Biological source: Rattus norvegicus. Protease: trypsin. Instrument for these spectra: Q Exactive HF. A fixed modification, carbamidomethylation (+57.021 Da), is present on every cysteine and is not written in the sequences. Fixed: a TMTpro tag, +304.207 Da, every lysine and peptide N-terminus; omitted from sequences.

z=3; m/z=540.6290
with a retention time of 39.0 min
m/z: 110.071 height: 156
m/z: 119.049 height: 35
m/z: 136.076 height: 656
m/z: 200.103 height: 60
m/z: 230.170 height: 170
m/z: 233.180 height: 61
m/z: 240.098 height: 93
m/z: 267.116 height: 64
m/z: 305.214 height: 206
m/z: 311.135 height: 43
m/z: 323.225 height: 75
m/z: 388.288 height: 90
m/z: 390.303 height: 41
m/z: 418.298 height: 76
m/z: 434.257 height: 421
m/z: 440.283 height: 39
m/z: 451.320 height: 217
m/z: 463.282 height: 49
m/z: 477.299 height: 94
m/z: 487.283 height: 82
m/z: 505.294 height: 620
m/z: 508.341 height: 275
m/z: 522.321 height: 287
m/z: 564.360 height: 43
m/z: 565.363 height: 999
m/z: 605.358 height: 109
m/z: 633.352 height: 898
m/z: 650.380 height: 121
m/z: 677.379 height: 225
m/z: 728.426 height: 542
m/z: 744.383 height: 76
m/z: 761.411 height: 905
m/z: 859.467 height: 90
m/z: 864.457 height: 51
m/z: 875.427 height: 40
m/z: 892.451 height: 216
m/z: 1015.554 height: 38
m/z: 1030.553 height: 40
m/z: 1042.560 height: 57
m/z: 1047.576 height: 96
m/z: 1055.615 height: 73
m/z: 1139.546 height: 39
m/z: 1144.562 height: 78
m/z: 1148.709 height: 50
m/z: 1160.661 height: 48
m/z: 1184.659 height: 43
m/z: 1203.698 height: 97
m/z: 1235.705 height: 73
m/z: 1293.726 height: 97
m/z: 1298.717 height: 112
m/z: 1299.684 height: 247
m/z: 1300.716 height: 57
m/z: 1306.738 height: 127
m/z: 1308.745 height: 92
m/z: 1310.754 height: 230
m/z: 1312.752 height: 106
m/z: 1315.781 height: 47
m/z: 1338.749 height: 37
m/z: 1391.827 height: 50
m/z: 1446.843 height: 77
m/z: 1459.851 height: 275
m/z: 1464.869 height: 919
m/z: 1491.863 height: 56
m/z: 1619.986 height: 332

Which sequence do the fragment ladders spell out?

The precursor sits at m/z 540.6290 with charge 3+, so the neutral mass is 1618.865 Da.

y ions in order from the C-terminus, measured from water plus a proton (19.018):
y1 451.320: +432.302 = K(+304.21)
y2 508.341: +57.021 = G
y3 565.363: +57.022 = G
y4 728.426: +163.063 = Y
y5 859.467: +131.041 = M
Going from the last y ion to the whole peptide (MH+): 760.41 = a gap of unknown composition

We read the b series from the N-terminus, starting from a proton (1.007):
b1 434.257: +433.250 = E with the terminal +304.21
b2 505.294: +71.037 = A
b3 633.352: +128.058 = Q
b4 761.411: +128.059 = Q
b5 892.451: +131.040 = M

The peptide matched here is EAQQMYGGK; its mass is calculated as 1618.863 Da.

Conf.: 99%
Annotation: 136.076 (imm. Y), 200.103 (internal-AQ), 305.214 (whole tag), 434.257 (b1), 451.320 (y1), 477.299 (a2), 487.283 (b2-H2O), 505.294 (b2), 508.341 (y2), 565.363 (y3), 605.358 (a3), 633.352 (b3), 728.426 (y4), 744.383 (b4-NH3), 761.411 (b4), 859.467 (y5), 864.457 (a5), 875.427 (b5-NH3), 892.451 (b5)